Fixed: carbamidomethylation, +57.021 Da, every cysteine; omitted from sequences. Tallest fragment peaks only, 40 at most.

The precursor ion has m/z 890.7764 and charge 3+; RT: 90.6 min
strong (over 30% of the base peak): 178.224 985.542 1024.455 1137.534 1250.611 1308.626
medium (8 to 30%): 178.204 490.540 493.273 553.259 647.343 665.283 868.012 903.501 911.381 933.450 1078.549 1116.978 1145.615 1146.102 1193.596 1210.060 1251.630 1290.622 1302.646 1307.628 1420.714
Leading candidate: AYNHYFDLIIINDNLDK[+114.0429]AFEK - 85% or AYNHYFDLIIINDNLDKAFEK[+114.0429] - 5%
The site of the modification is ambiguous.
Mods: a diglycine remnant of ubiquitin on K17 | Molecular formula: C123H180N30O37 | Precursor error: -1.9 ppm | Explained intensity: 41% | Cleavages seen: 7 of 20 | From protein: Protein PALS2 (PALS2, Q9NZW5) | Organism: Homo sapiens | Measured neutral mass: 2669.307 Da | Order taken from the database: A1-D7, N14-K21
Fragment assignments, taking the likeliest candidate:
911.381: b7
1024.455: b8
1078.549: y8
1137.534: b9
1193.596: y9
1250.611: b10
1307.628: y10
1308.626: y10 iso1
1420.714: y11

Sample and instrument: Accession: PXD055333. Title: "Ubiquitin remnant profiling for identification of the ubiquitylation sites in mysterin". Sample organism: Homo sapiens. Sample details: strain: HEK293T; material: cells; genotype: mysterin RING finger and ATPase mutant (H4014N/K2426A/K2775A) overexpression; extract: K-ε-GG ubiquitin remnant peptide enrichment. Protein cleavage by trypsin. The peptide ions were fragmented by HCD; the mass spectrometer was Orbitrap Fusion Lumos.